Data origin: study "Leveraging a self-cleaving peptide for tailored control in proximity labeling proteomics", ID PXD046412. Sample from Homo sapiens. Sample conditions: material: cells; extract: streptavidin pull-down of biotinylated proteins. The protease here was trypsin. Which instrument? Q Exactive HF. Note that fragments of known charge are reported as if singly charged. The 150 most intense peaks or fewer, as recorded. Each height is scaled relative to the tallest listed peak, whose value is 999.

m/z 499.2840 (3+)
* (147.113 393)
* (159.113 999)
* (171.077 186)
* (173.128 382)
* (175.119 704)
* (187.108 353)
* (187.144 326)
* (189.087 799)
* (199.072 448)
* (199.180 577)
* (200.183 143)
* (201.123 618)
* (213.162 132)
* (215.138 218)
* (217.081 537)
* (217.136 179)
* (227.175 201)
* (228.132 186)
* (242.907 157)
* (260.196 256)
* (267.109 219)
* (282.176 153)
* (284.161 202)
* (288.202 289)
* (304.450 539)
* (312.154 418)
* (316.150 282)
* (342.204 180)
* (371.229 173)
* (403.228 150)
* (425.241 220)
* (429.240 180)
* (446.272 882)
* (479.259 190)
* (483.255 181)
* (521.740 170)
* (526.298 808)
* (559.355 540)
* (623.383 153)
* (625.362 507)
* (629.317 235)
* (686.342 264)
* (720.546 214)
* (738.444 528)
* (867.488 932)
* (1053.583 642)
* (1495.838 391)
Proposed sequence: DTLLSVEIVHELK [0.99]
Formula: C67H114N16O22; Monoisotopic mass: 1494.8294 Da; Mass error: +0.5 ppm; Cleavages seen: 8 of 12; Measured neutral mass: 1494.830 Da; Stretches of unproven order: D1-T2, S5-V6, H10-E11
Marked peaks: 147.113 y1, 260.196 y2, 526.298 y4, 625.362 y5, 738.444 y6, 867.488 y7, 1053.583 y9, 217.081 b2, 371.229 y3-H2O, 199.072 b2-H2O, 312.154 b3-H2O, 425.241 b4-H2O, 189.087 a2, 1495.838 precursor, 316.150 int SVE, 479.259 int EIVH